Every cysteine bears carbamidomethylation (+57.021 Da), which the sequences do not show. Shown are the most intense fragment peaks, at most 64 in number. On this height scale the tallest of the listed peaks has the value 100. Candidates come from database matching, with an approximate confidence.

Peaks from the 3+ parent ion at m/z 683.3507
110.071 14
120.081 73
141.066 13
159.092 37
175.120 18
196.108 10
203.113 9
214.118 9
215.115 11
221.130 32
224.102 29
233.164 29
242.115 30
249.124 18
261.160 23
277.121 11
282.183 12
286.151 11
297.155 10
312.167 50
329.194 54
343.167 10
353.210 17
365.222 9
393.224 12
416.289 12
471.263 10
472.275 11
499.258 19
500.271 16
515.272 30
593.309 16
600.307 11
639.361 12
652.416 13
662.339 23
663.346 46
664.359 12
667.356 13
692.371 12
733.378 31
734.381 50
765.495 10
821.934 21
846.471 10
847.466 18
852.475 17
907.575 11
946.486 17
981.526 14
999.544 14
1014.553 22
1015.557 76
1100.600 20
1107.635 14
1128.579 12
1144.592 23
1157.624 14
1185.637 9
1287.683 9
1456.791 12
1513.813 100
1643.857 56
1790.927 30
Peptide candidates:
#1 GTTFEGGVREPALAFWPGR, 0.90
Calculated monoisotopic mass: 2047.0276 Da | Intensity explained: 30% | Bond coverage: 7 of 18 | Protein: Arylsulfatase A (ARSA, G1SUZ7) | Protein's organism: Oryctolagus cuniculus | Neutral mass: 2047.030 Da | Residues whose order the peaks leave open: G1-E10, P11-A12, P17-G18
Fragment annotation:
110.071 14 ?
120.081 73 F immonium
141.066 13 b2-H2O
159.092 37 W immonium
175.120 18 y1
196.108 10 ?
203.113 9 ?
214.118 9 int GGV
215.115 11 y2-NH3
221.130 32 ?
224.102 29 ?
233.164 29 ?
242.115 30 b3-H2O
249.124 18 ?
261.160 23 ?
277.121 11 ?
282.183 12 int PAL
286.151 11 ?
297.155 10 ?
312.167 50 y3-NH3
329.194 54 y3
343.167 10 ?
353.210 17 ?
365.222 9 ?
393.224 12 ?
416.289 12 ?
471.263 10 ?
472.275 11 ?
499.258 19 ?
500.271 16 ?
515.272 30 y4
593.309 16 ?
600.307 11 ?
639.361 12 ?
652.416 13 ?
662.339 23 y5
663.346 46 ?
664.359 12 ?
667.356 13 ?
692.371 12 ?
733.378 31 y6
734.381 50 ?
765.495 10 ?
821.934 21 ?
846.471 10 y7
847.466 18 ?
852.475 17 ?
907.575 11 ?
946.486 17 ?
981.526 14 ?
999.544 14 ?
1014.553 22 y9
1015.557 76 ?
1100.600 20 ?
1107.635 14 ?
1128.579 12 ?
1144.592 23 ?
1157.624 14 ?
1185.637 9 ?
1287.683 9 ?
1456.791 12 ?
1513.813 100 ?
1643.857 56 ?
1790.927 30 ?

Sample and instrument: Material from Oryctolagus cuniculus cuniculus was analysed. The sample: strain: paternal line R; material: spermatozoa. Digested with trypsin. The instrument used was TripleTOF 5600.